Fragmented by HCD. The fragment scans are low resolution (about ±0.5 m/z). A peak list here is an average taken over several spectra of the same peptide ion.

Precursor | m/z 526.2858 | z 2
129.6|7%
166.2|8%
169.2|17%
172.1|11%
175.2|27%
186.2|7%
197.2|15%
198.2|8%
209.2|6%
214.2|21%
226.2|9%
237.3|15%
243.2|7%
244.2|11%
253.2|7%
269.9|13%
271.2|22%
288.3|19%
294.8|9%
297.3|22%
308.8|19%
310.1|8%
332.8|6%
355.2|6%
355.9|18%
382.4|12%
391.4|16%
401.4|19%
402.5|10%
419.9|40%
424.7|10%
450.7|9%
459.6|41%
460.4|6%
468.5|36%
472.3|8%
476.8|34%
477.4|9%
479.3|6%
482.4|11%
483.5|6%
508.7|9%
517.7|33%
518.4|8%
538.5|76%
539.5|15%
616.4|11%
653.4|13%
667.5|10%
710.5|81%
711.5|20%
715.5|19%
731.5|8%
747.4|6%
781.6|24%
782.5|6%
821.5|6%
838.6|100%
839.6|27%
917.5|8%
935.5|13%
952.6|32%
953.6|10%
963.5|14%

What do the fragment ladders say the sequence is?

Precursor neutral mass is 1050.557 Da (m/z 526.2858, charge state 2+).

Starting from water plus a proton (19.018), the y series reads from the C-terminus:
y1 175.2: +156.2 = R
y2 288.3: +113.1 = L/I
y3 401.4: +113.1 = L/I
y4 538.5: +137.1 = H
y5 653.4: +114.9 = D
y6 710.5: +57.1 = G
y7 781.6: +71.1 = A
y8 838.6: +57.0 = G
y9 952.6: +114.0 = N
Last y ion to whole peptide (MH+): 99.0 = V

Starting from a proton (1.007), the b series reads from the N-terminus:
b2 214.2: +213.2 = a gap that may be G + R, or N + V (this step gives no order)
b3 271.2: +57.0 = G

VNGAGDHLLR, calculated mass 1050.557 Da, is the peptide that was matched. Caveat: nothing in these steps tells L from I.

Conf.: 0.99
Peak annotations:
- y8, 838.6
- y6, 710.5
- y4, 538.5
- y8++, 419.9
- y9++, 476.8
- precursor-H2O++, 517.7
- y9, 952.6
- y1, 175.2
- y8 M+1, 839.6
- y7, 781.6
- b3, 271.2
- b2, 214.2
- y6 M+1, 711.5
- y2, 288.3
- y3, 401.4
- y6++, 355.9
- y7++, 391.4
- b2-NH3, 197.2
- y4 M+1, 539.5
- y5, 653.4
- y9-NH3, 935.5
- b5-NH3 or y7-H2O++, 382.4
- y9 M+1, 953.6
- a2, 186.2
- a3, 243.2
- b3-H2O, 253.2
- y7 M+1, 782.5
- y8-NH3, 821.5
- b8-NH3, 747.4